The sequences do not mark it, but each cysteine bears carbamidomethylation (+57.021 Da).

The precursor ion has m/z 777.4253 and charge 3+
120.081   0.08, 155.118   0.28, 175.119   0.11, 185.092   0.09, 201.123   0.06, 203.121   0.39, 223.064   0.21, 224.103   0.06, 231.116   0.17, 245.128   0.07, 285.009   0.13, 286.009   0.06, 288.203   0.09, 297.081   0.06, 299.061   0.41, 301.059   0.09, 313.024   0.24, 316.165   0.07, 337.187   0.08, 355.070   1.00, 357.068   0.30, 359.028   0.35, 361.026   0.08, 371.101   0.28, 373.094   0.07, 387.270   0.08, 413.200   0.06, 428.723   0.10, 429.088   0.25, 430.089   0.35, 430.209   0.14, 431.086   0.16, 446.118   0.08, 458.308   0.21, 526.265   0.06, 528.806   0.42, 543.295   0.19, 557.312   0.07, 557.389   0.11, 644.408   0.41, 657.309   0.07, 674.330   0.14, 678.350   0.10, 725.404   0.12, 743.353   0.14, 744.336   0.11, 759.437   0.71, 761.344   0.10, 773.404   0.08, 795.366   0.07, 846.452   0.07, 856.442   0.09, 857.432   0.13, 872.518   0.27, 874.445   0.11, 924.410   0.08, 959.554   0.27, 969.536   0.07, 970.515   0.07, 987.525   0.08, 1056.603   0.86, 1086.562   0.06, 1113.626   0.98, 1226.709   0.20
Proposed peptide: VMPFANLMSLLGPSIDSVAVLR
Match probability: 99%
PTMs: none | Formula: C105H176N26O29S2 | Theoretical neutral mass: 2329.2538 Da | Matched intensity: 50% | Source protein: DNA-directed RNA polymerase III subunit RPC5 (POLR3E, Q9NVU0) | Neutral mass: 2329.254 Da
Peak annotations:
120.081   0.08 <immonium F>, 155.118   0.28 <n/a>, 175.119   0.11 <y1>, 185.092   0.09 <int(PS)>, 201.123   0.06 <int(SL)>, 203.121   0.39 <a2>, 223.064   0.21 <n/a>, 224.103   0.06 <n/a>, 231.116   0.17 <b2>, 245.128   0.07 <int(PF)>, 285.009   0.13 <n/a>, 286.009   0.06 <n/a>, 288.203   0.09 <y2>, 297.081   0.06 <n/a>, 299.061   0.41 <n/a>, 301.059   0.09 <n/a>, 313.024   0.24 <n/a>, 316.165   0.07 <int(PFA)>, 337.187   0.08 <n/a>, 355.070   1.00 <n/a>, 357.068   0.30 <n/a>, 359.028   0.35 <n/a>, 361.026   0.08 <n/a>, 371.101   0.28 <n/a>, 373.094   0.07 <n/a>, 387.270   0.08 <y3>, 413.200   0.06 <int(PSID)>, 428.723   0.10 <n/a>, 429.088   0.25 <n/a>, 430.089   0.35 <n/a>, 430.209   0.14 <int(PFAN)>, 431.086   0.16 <n/a>, 446.118   0.08 <n/a>, 458.308   0.21 <y4>, 526.265   0.06 <n/a>, 528.806   0.42 <y10(2+)>, 543.295   0.19 <int(PFANL)>, 557.312   0.07 <y11(2+)>, 557.389   0.11 <n/a>, 644.408   0.41 <y6>, 657.309   0.07 <n/a>, 674.330   0.14 <int(PFANLM)>, 678.350   0.10 <n/a>, 725.404   0.12 <n/a>, 743.353   0.14 <n/a>, 744.336   0.11 <n/a>, 759.437   0.71 <y7>, 761.344   0.10 <n/a>, 773.404   0.08 <b7>, 795.366   0.07 <n/a>, 846.452   0.07 <n/a>, 856.442   0.09 <n/a>, 857.432   0.13 <n/a>, 872.518   0.27 <y8>, 874.445   0.11 <n/a>, 924.410   0.08 <n/a>, 959.554   0.27 <y9>, 969.536   0.07 <n/a>, 970.515   0.07 <n/a>, 987.525   0.08 <n/a>, 1056.603   0.86 <y10>, 1086.562   0.06 <n/a>, 1113.626   0.98 <y11>, 1226.709   0.20 <y12>

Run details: Organism: Homo sapiens. Proteolysis: trypsin. Fragmentation was carried out by HCD.